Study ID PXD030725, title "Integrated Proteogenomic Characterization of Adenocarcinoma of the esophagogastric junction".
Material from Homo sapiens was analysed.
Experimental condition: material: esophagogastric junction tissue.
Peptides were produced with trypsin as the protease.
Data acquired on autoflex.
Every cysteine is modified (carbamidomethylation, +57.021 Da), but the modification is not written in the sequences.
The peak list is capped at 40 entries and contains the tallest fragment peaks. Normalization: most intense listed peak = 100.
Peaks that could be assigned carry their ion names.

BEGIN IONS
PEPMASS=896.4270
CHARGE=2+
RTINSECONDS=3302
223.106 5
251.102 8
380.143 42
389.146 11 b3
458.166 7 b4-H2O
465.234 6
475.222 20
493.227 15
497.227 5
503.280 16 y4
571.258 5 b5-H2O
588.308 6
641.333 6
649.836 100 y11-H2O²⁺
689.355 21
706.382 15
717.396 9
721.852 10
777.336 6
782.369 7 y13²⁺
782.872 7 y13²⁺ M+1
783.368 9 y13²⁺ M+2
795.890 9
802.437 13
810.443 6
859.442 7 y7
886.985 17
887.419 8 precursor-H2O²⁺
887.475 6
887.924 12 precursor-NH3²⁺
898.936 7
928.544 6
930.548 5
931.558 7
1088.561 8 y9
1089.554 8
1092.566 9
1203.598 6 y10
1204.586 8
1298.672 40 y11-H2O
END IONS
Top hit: DLCSLDTQDLQDQLK (90%)
PTMs: only the fixed ones
Precursor error: +2.1 ppm
Explained intensity: 47%
Protein's organism: Homo sapiens
Neutral mass: 1790.839 Da
Residues whose order the peaks leave open: D1-L2, S4-L5, T7-Q8, D9-Q11, D12-K15